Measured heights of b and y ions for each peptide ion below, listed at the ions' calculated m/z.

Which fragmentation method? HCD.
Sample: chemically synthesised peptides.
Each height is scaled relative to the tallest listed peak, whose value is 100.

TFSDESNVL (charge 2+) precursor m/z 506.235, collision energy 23
132.102 (84.4) <y1>
231.170 (40.9) <y2>
249.123 (30.5) <b2>
781.300 (70.0) <b7>
880.368 (100.0) <b8>

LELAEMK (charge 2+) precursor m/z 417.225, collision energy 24
147.113 (3.3) <y1>
243.134 (49.4) <b2>
278.153 (16.4) <y2>
296.162 (1.9) <y5^2+>
356.218 (2.6) <b3>
360.683 (0.1) <y6^2+>
407.196 (4.6) <y3>
427.255 (0.7) <b4>
478.233 (18.4) <y4>
556.298 (0.6) <b5>
591.317 (100.0) <y5>
720.360 (37.8) <y6>

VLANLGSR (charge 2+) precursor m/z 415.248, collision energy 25
175.119 (1.0) <y1>
213.160 (25.5) <b2>
216.632 (0.1) <y4^2+>
262.151 (0.9) <y2>
273.653 (0.4) <y5^2+>
284.197 (3.1) <b3>
309.172 (0.7) <y6^2+>
319.172 (11.8) <y3>
365.714 (4.1) <y7^2+>
398.240 (1.5) <b4>
432.257 (6.0) <y4>
511.324 (0.8) <b5>
546.299 (18.0) <y5>
617.337 (100.0) <y6>
730.421 (16.8) <y7>

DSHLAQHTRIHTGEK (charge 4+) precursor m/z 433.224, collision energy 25
147.113 (19.6) <y1>
167.092 (0.5) <y3^2+>
203.066 (13.6) <b2>
217.616 (6.2) <y4^2+>
262.627 (0.9) <b5^2+>
276.155 (0.8) <y2>
286.145 (0.7) <y5^2+>
326.656 (3.0) <b6^2+>
333.177 (10.4) <y3>
340.125 (24.6) <b3>
349.509 (1.0) <b9^3+>
360.197 (23.3) <y9^3+>
395.186 (9.4) <b7^2+>
402.883 (3.5) <y10^3+>
420.738 (5.0) <y7^2+>
426.562 (40.9) <y11^3+>
432.890 (18.7) <b11^3+>
434.225 (22.0) <y4>
445.709 (1.1) <b8^2+>
453.209 (12.2) <b4>
464.257 (71.7) <y12^3+>
466.573 (4.9) <b12^3+>
471.262 (62.2) <y8^2+>
485.580 (11.0) <b13^3+>
509.943 (100.0) <y13^3+>
523.760 (5.2) <b9^2+>
524.246 (18.1) <b5>
528.594 (69.3) <b14^3+>
538.953 (7.4) <y14^3+>
539.791 (51.9) <y9^2+>
571.283 (2.7) <y5>
580.302 (2.7) <b10^2+>
603.821 (8.7) <y10^2+>
639.339 (13.7) <y11^2+>
648.831 (6.0) <b11^2+>
652.305 (9.9) <b6>
695.881 (7.0) <y12^2+>

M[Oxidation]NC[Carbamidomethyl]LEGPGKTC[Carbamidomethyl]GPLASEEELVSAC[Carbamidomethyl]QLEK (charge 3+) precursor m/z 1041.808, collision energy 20
147.113 (14.6) <y1>
664.243 (22.4) <b5>
677.329 (25.3) <y5>
748.366 (26.8) <y6>
766.339 (20.1) <b14^2+>
801.857 (29.8) <b15^2+>
835.398 (100.0) <y7>
845.373 (17.7) <b16^2+>
909.895 (20.0) <b17^2+>
934.466 (71.3) <y8>
974.416 (21.9) <b18^2+>
1003.434 (18.4) <b9>
1010.472 (21.3) <y18^2+>
1038.937 (19.0) <b19^2+>
1047.550 (29.6) <y9>
1095.479 (48.6) <b20^2+>
1145.013 (41.0) <b21^2+>
1176.593 (28.9) <y10>
1188.529 (16.8) <b22^2+>
1202.080 (14.5) <y22^2+>
1230.591 (31.2) <y23^2+>
1264.512 (18.9) <b11>
1305.635 (20.8) <y11>
1521.710 (28.5) <y13>

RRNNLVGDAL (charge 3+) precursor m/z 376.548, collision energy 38
132.102 (55.9) <y1>
157.108 (1.9) <b2^2+>
203.139 (3.8) <y2>
214.130 (6.1) <b3^2+>
271.151 (37.1) <b4^2+>
327.693 (18.5) <b5^2+>
377.228 (10.1) <b6^2+>
405.738 (16.7) <b7^2+>
427.252 (62.0) <b3>
463.252 (100.0) <b8^2+>
541.295 (3.9) <b4>
654.379 (4.4) <b5>
810.469 (2.6) <b7>

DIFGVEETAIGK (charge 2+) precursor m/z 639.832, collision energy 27
147.113 (2.1) <y1>
204.134 (25.4) <y2>
229.118 (51.8) <b2>
317.218 (9.1) <y3>
374.198 (0.3) <y7^2+>
376.187 (11.3) <b3>
388.255 (6.4) <y4>
423.732 (5.7) <y8^2+>
433.208 (28.7) <b4>
452.243 (0.7) <y9^2+>
489.303 (10.0) <y5>
525.777 (85.2) <y10^2+>
532.277 (8.1) <b5>
582.319 (0.8) <y11^2+>
618.346 (18.3) <y6>
661.319 (1.8) <b6>
747.388 (79.9) <y7>
790.362 (1.3) <b7>
846.457 (25.9) <y8>
891.409 (1.0) <b8>
903.478 (100.0) <y9>
962.447 (2.9) <b9>
1050.547 (77.2) <y10>
1075.531 (1.7) <b10>

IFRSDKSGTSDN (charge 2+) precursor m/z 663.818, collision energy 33
133.061 (20.3) <y1>
248.088 (9.7) <y2>
261.160 (4.7) <b2>
335.120 (7.5) <y3>
417.261 (7.7) <b3>
436.167 (4.0) <y4>
446.238 (2.4) <b8^2+>
496.762 (4.7) <b9^2+>
504.293 (2.5) <b4>
540.278 (9.3) <b10^2+>
580.221 (3.7) <y6>
597.791 (100.0) <b11^2+>
619.320 (29.7) <b5>
708.316 (4.7) <y7>
747.415 (27.5) <b6>
834.447 (8.0) <b7>
891.468 (11.8) <b8>
910.375 (3.2) <y9>
992.516 (9.4) <b9>
1079.548 (2.9) <b10>
1194.575 (5.7) <b11>

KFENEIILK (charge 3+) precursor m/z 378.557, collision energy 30
147.113 (100.0) <y1>
260.197 (66.3) <y2>
276.171 (13.0) <b2>
373.281 (52.4) <y3>
405.213 (15.2) <b3>
486.365 (11.1) <y4>
519.256 (11.2) <b4>
648.299 (27.1) <b5>
761.383 (3.4) <b6>

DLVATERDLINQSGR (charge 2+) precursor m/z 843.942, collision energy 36
175.119 (25.9) <y1>
229.118 (89.6) <b2>
232.140 (6.4) <y2>
319.172 (13.3) <y3>
328.187 (36.6) <b3>
399.224 (8.6) <b4>
447.231 (9.6) <y4>
500.271 (2.6) <b5>
529.789 (33.8) <y9^2+>
561.274 (24.5) <y5>
594.310 (4.4) <y10^2+>
644.834 (3.2) <y11^2+>
674.358 (16.0) <y6>
680.352 (6.8) <y12^2+>
729.887 (7.8) <y13^2+>
785.415 (11.8) <b7>
786.429 (100.0) <y14^2+>
787.442 (78.7) <y7>
900.442 (30.6) <b8>
902.469 (31.4) <y8>
1013.526 (12.4) <b9>
1126.610 (14.2) <b10>
1187.613 (2.1) <y10>
1240.653 (9.8) <b11>
1368.712 (4.5) <b12>
1512.765 (5.0) <b14>

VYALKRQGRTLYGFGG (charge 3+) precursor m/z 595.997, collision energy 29
133.061 (28.7) <y2>
263.139 (11.5) <b2>
280.129 (4.6) <y3>
334.176 (4.5) <b3>
337.151 (0.7) <y4>
366.232 (0.4) <b6^2+>
447.260 (0.5) <b4>
500.214 (0.5) <y5>
536.822 (0.6) <b9^2+>
587.346 (1.1) <b10^2+>
606.318 (2.8) <y11^2+>
643.888 (3.0) <b11^2+>
670.365 (6.5) <y12^2+>
725.420 (14.1) <b12^2+>
726.907 (13.6) <y13^2+>
753.931 (65.5) <b13^2+>
762.426 (100.0) <y14^2+>
827.465 (42.9) <b14^2+>
843.957 (47.9) <y15^2+>
855.976 (8.1) <b15^2+>
927.468 (0.3) <y9>
1055.527 (0.5) <y10>

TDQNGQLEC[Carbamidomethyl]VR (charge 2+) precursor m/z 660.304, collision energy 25
175.119 (36.2) <y1>
217.082 (25.4) <b2>
274.187 (14.4) <y2>
345.140 (28.6) <b3>
434.218 (65.0) <y3>
459.183 (25.0) <b4>
488.237 (1.2) <y8^2+>
516.205 (15.5) <b5>
552.267 (76.0) <y9^2+>
563.261 (88.1) <y4>
609.780 (13.7) <y10^2+>
644.263 (12.5) <b6>
676.345 (100.0) <y5>
757.348 (12.7) <b7>
804.403 (29.4) <y6>
861.425 (92.1) <y7>
886.390 (10.1) <b8>
975.468 (92.5) <y8>
1046.421 (1.1) <b9>
1103.526 (16.2) <y9>
1145.489 (4.5) <b10>
1218.553 (1.9) <y10>

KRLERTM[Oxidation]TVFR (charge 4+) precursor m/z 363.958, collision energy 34
161.597 (1.2) <y2^2+>
175.119 (24.0) <y1>
211.132 (0.7) <y3^2+>
228.482 (1.4) <b5^3+>
261.655 (0.1) <y4^2+>
264.169 (0.2) <b4^2+>
285.203 (0.2) <b2>
311.176 (1.2) <b7^3+>
322.187 (100.0) <y2>
342.219 (1.6) <b5^2+>
344.859 (0.3) <b8^3+>
390.210 (0.3) <y9^3+>
392.743 (3.3) <b6^2+>
421.256 (21.3) <y3>
442.243 (5.2) <y10^3+>
463.747 (1.0) <y7^2+>
466.261 (1.9) <b7^2+>
516.785 (1.1) <b8^2+>
522.303 (3.5) <y4>
527.330 (0.4) <b4>
528.269 (0.6) <y8^2+>
566.319 (0.2) <b9^2+>
584.811 (1.0) <y9^2+>